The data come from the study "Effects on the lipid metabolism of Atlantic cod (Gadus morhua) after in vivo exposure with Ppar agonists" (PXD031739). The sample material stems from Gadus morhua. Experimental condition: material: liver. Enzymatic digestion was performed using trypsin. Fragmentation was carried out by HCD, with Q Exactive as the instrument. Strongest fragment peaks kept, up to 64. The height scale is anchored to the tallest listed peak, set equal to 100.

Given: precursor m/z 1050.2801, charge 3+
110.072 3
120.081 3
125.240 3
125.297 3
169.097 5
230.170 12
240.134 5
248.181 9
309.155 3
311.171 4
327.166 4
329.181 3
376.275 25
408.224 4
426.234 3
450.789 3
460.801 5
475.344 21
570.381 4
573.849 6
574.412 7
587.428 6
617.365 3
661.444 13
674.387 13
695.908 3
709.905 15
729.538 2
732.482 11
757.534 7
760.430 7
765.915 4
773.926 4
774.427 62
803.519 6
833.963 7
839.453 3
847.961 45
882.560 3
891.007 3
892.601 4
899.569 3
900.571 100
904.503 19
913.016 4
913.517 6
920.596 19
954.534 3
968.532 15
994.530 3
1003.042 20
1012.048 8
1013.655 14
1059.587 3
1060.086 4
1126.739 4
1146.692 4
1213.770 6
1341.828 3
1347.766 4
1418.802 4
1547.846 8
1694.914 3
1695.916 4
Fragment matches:
- 376.275: y1
- 475.344: y2
- 574.412: y3
- 661.444: y4
- 732.482: y5
- 803.519: y6
- 900.571: y7
- 450.789: y7++
- 1013.655: y8
- 1126.739: y9
- 1213.770: y10
- 1341.828: y11
- 587.428: b1
- 757.534: b3
- 920.596: b4
- 460.801: b4++
- 1146.692: b6
- 573.849: b6++
- 617.365: b7++
- 1347.766: b8
- 674.387: b8++
- 1418.802: b9
- 709.905: b9++
- 1547.846: b10
- 774.427: b10++
- 1694.914: b11
- 847.961: b11++
- 904.503: b12++
- 968.532: b13++
- 1012.048: b14++
- 882.560: y7-H2O
- 765.915: b10-NH3++
- 839.453: b11-NH3++
- 1003.042: b14-H2O++
- 1059.587: b15-H2O++
- 1060.086: b15-NH3++
- 729.538: a3
- 892.601: a4
- 169.097: internal PA
- 240.134: internal PAA
- 311.171: internal LQS-H2O
- 327.166: internal PAAS
- 329.181: internal LQS
- 426.234: internal PAASV
- 120.081: imm(F)
- 230.170: intact tag
- 1695.916: b11 M+1
Match: [TMT6plex]-K[TMT6plex]GLYPESNAEFLQSLIPAASVVK[TMT6plex]
Match confidence: 0.99
Formula: C137[13C]12H241N30[15N]3O40
Calculated monoisotopic mass: 3147.8152 Da
Precursor mass error: +1.0 ppm
Explained intensity: 88%
Backbone bonds with an ion: 20 of 22
Neutral mass: 3147.818 Da
Order not shown by the fragments: G2-L3, P5-E6